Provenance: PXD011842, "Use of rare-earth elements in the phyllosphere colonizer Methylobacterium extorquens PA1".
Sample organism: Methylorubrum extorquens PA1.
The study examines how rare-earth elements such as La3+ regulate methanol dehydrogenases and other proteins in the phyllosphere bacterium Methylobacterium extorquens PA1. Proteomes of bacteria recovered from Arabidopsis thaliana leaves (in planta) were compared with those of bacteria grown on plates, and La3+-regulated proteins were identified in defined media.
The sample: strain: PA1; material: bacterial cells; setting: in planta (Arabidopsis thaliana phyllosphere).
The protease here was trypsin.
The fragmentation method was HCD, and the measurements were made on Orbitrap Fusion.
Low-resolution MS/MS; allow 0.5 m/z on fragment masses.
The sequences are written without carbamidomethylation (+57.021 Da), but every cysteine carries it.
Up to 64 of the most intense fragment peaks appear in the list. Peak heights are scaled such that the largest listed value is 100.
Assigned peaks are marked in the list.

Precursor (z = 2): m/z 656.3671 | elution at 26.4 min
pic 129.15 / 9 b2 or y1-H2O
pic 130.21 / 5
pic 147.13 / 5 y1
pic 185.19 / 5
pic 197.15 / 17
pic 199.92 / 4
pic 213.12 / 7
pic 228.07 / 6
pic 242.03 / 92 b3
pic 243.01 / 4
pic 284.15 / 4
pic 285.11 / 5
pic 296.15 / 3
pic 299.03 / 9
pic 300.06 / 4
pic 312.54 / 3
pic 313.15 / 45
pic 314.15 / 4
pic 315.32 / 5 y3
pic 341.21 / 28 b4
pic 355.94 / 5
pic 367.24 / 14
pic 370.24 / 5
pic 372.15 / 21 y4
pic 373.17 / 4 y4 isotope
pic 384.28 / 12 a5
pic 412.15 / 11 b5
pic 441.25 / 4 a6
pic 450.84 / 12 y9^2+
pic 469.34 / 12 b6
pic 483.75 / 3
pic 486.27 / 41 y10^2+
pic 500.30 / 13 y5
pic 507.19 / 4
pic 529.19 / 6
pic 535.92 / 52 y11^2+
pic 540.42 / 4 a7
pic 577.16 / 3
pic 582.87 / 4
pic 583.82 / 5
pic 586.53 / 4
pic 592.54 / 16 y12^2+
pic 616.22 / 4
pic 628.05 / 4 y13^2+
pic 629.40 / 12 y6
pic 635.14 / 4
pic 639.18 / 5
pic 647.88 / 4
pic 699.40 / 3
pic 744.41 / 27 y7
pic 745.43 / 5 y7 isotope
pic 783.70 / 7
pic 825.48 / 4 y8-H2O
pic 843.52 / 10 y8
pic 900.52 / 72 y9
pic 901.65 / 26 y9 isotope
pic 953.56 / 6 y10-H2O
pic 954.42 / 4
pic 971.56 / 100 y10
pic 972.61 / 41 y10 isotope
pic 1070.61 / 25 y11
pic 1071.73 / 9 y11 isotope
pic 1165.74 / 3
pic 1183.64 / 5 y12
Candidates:
* GALVAGVDEKGPAK, confident, 99%
Error: +0.2 ppm | Bonds covered: 12 of 13